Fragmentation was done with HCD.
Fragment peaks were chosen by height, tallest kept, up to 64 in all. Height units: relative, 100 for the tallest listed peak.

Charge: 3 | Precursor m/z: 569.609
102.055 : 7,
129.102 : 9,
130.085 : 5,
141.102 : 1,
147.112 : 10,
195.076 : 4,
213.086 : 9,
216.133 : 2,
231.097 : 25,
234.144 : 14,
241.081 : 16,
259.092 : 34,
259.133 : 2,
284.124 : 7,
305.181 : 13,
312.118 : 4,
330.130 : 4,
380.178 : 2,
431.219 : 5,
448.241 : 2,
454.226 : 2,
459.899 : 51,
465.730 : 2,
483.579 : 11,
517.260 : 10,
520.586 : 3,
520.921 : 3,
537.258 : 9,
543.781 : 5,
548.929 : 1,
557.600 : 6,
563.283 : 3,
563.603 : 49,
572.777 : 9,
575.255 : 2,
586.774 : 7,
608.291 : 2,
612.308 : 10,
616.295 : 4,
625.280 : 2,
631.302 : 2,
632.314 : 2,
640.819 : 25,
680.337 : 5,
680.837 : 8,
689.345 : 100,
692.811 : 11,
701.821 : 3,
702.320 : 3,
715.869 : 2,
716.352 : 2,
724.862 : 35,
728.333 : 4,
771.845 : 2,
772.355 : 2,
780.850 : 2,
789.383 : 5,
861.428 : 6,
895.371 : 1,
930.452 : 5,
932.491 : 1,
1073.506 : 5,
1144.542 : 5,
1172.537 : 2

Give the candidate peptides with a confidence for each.
EEAPGHRPTTNPN(deam)ASK
Match probability: 0.99
Next best: none in contention

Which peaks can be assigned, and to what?
102.055: a_1+, 129.102: y_1-H2O+, 130.085: y_1-NH3+, 147.112: y_1+, 213.086: int PN(deam), 216.133: y_2-H2O+, 231.097: a_2+, 234.144: y_2+, 241.081: b_2-H2O+, 259.092: b_2+, 259.133: y_5++, 284.124: int PN(deam)A, 305.181: y_3+, 312.118: b_3-H2O+, 330.130: b_3+, 380.178: b_7-H2O++, 448.241: int PGHR, 459.899: y_13+++, 465.730: y_9++, 483.579: y_14+++, 517.260: y_5+, 543.781: y_10++, 563.603: precursor-H2O+++, 586.774: b_11-H2O++, 612.308: y_11++, 631.302: y_6+, 640.819: y_12++, 680.337: y_13-H2O++, 680.837: y_13-NH3++, 689.345: y_13++, 692.811: b_13-H2O++, 701.821: b_13++, 702.320: b_13++ 13C, 716.352: y_14-NH3++, 724.862: y_14++, 728.333: b_14-H2O++, 771.845: b_15-H2O++, 780.850: b_15++, 789.383: y_15++, 930.452: y_9+, 1172.537: b_11-H2O+